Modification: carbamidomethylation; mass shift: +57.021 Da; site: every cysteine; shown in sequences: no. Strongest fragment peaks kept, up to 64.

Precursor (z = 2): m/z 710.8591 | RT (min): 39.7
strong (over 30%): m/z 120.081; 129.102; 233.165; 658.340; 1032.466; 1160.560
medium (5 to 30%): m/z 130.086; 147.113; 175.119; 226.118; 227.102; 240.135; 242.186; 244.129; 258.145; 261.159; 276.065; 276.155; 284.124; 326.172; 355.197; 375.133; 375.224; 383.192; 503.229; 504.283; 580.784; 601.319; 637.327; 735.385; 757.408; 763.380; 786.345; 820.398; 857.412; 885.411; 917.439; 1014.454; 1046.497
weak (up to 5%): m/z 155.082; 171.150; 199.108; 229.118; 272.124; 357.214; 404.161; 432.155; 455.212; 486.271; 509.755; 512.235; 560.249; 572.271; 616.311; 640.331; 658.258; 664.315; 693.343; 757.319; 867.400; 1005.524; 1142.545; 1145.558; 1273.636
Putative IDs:
1. FLKDCVGPEVEK - 99%
Mods: only the fixed ones; Theoretical neutral mass: 1419.7068 Da; Error: -2.2 ppm; Bond coverage: 10 of 11; From protein: Phosphoglycerate kinase 1 (PGK1, P00558); Residues: 95-106; Species: Homo sapiens; Measured neutral mass: 1419.704 Da
Explained peaks:
y1-H2O: 129.102
a2: 233.165
y6: 658.340
y9: 1032.466
immonium F: 120.081
y10: 1160.560
y10++: 580.784
y2-H2O: 258.145
y5: 601.319
y2: 276.155
int. GPE: 284.124
y7: 757.408
y1: 147.113
y1-NH3: 130.086
y3: 375.224
b4: 504.283
int. LK: 242.186
int. VGPE: 383.192
int. PE: 227.102
y9-H2O: 1014.454
int. KD: 244.129
int. DC: 276.065
y11++: 637.327
b9: 1046.497
b2: 261.159
int. KDCV: 503.229
int. DCV: 375.133
b7: 820.398
b6: 763.380
int. PEV: 326.172
a6: 735.385
b5: 664.315
y10-NH3++: 572.271
y3-H2O: 357.214
int. DCVG: 432.155
y6-H2O: 640.331
int. KDC: 404.161
int. PEVE: 455.212
b10: 1145.558
int. PE-CO: 199.108
y11: 1273.636
int. EV: 229.118
int. GP: 155.082
y10-H2O: 1142.545
b4-H2O: 486.271

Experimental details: The sample was sourced from Homo sapiens. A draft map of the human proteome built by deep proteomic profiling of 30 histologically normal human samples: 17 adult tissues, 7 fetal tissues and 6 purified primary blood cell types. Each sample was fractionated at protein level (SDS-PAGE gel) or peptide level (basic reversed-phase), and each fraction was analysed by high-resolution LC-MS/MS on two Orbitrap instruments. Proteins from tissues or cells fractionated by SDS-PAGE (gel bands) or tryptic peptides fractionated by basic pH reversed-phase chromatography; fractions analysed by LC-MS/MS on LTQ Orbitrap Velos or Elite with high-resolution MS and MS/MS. Sample conditions: clinical group: histologically normal; time: adult; material: gallbladder; extract: basic reversed-phase peptide fractionation; method: basic reversed-phase fractionation, LTQ Orbitrap Elite; fraction: 07. Which fragmentation method? HCD.